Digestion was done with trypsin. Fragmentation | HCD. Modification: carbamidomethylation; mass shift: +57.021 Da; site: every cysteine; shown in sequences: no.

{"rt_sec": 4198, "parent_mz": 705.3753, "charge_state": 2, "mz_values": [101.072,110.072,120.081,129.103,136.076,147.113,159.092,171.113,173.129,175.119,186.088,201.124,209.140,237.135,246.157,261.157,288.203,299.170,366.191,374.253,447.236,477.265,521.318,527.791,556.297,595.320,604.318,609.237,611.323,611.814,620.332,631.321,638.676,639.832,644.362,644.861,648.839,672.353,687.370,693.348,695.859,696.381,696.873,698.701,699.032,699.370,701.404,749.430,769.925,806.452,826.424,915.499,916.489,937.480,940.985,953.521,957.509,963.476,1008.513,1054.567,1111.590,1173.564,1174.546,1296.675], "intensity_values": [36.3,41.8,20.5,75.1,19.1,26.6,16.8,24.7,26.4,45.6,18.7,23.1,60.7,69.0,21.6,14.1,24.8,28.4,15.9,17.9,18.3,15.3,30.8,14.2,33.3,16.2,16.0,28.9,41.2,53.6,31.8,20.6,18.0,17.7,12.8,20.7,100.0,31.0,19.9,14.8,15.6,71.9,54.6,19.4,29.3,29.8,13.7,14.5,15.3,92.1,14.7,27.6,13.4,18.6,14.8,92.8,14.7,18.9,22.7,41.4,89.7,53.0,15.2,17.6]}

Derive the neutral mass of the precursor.
1408.736 Da [(m/z − 1.00728) × 2].

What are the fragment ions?
mz,ion
101.072,imm. Q
120.081,imm. F
171.113,b2
175.119,y1
186.088,internal GQ
246.157,y2
299.170,b3
374.253,y3
477.265,y8++
521.318,y4
527.791,y9++
556.297,y10++
604.318,b6
611.323,y11-H2O++
611.814,y11-NH3++
620.332,y11++
639.832,y12-H2O++
648.839,y12++
696.381,precursor-H2O++
696.873,precursor-NH3++
749.430,y6
806.452,y7
953.521,y8
1054.567,y9
1111.590,y10
1296.675,y12

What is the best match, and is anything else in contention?
IGQGTFGEVFKAR
Estimated probability: 90%

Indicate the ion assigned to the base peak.
mz=648.839; ion=y12++; description=the last 12 residues (GQGTFGEVFKAR), charge 2+

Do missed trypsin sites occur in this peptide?
Missed cleavages: 1; C-terminal to K11.

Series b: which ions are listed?
b2, b3 and b6.